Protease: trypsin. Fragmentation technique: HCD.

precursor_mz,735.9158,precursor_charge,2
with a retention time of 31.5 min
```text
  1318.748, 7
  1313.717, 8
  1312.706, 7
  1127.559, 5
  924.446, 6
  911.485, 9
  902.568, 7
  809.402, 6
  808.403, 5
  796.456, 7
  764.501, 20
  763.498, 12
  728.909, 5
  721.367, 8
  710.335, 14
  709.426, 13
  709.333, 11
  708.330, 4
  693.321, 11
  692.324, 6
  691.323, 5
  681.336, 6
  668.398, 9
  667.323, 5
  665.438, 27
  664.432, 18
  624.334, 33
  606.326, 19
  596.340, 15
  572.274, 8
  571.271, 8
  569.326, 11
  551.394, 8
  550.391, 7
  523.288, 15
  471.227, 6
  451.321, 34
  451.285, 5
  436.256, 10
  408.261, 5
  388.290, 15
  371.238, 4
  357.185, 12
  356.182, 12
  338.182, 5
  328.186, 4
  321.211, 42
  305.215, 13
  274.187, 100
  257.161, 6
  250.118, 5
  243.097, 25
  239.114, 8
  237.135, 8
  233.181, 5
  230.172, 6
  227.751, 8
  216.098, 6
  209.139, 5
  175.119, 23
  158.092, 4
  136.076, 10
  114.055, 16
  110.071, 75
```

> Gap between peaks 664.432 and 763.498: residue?
Spacing 99.066 -> valine (V), residue mass 99.068.

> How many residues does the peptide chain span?
Number of residues: 10.

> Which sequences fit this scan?
  [Acetyl]-AELNTHVNVK[TMTpro] (99%)

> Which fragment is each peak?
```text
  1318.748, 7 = ?
  1313.717, 8 = ?
  1312.706, 7 = ?
  1127.559, 5 = ?
  924.446, 6 = ?
  911.485, 9 = ?
  902.568, 7 = ?
  809.402, 6 = ?
  808.403, 5 = ?
  796.456, 7 = ?
  764.501, 20 = ?
  763.498, 12 = y4
  728.909, 5 = ?
  721.367, 8 = ?
  710.335, 14 = ?
  709.426, 13 = ?
  709.333, 11 = ?
  708.330, 4 = b6
  693.321, 11 = ?
  692.324, 6 = ?
  691.323, 5 = ?
  681.336, 6 = ?
  668.398, 9 = ?
  667.323, 5 = ?
  665.438, 27 = ?
  664.432, 18 = y3
  624.334, 33 = ?
  606.326, 19 = ?
  596.340, 15 = ?
  572.274, 8 = ?
  571.271, 8 = b5
  569.326, 11 = ?
  551.394, 8 = ?
  550.391, 7 = y2
  523.288, 15 = ?
  471.227, 6 = ?
  451.321, 34 = y1
  451.285, 5 = ?
  436.256, 10 = ?
  408.261, 5 = ?
  388.290, 15 = ?
  371.238, 4 = ?
  357.185, 12 = ?
  356.182, 12 = b3
  338.182, 5 = int. THV
  328.186, 4 = a3
  321.211, 42 = ?
  305.215, 13 = tag ion
  274.187, 100 = ?
  257.161, 6 = ?
  250.118, 5 = ?
  243.097, 25 = b2
  239.114, 8 = ?
  237.135, 8 = ?
  233.181, 5 = ?
  230.172, 6 = ?
  227.751, 8 = ?
  216.098, 6 = ?
  209.139, 5 = ?
  175.119, 23 = ?
  158.092, 4 = ?
  136.076, 10 = ?
  114.055, 16 = b1
  110.071, 75 = immonium H
```

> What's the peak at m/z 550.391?
m/z 550.391 is y2: the last 2 residues (VK), charge 1+.

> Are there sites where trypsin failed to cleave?
There are none.

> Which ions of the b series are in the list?
b1, b2, b3, b5 and b6.